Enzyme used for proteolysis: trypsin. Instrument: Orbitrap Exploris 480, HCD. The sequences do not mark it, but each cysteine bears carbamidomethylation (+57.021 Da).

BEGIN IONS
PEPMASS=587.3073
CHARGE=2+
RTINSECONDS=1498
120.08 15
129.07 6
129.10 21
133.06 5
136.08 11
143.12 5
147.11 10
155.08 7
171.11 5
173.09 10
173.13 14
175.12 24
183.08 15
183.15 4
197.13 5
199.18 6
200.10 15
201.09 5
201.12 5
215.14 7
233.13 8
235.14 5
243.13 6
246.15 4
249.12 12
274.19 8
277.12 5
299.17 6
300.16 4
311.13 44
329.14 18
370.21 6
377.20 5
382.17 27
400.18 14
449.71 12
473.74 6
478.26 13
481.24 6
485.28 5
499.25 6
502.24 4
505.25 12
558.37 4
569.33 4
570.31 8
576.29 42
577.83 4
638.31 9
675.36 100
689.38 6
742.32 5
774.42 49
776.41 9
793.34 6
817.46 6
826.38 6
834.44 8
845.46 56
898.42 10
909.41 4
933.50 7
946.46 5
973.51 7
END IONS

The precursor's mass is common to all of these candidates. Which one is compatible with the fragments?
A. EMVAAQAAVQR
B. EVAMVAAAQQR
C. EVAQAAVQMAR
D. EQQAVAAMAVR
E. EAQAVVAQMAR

(E)
Compare the matched b and y ions: 2 for A, 2 for B, 7 for C, 2 for D and 13 for E.

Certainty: 0.99
Peak annotations: 143.12 is internal AV-CO | 171.11 is internal AV | 173.09 is a2 | 175.12 is y1 | 183.08 is b2-H2O | 200.10 is internal AQ | 201.09 is b2 | 246.15 is y2 | 299.17 is internal QAV | 311.13 is b3-H2O | 329.14 is b3 | 370.21 is internal AQAV | 377.20 is y3 | 382.17 is b4-H2O | 400.18 is b4 | 481.24 is b5-H2O | 499.25 is b5 | 505.25 is y4 | 576.29 is y5 | 675.36 is y6 | 774.42 is y7 | 845.46 is y8 | 973.51 is y9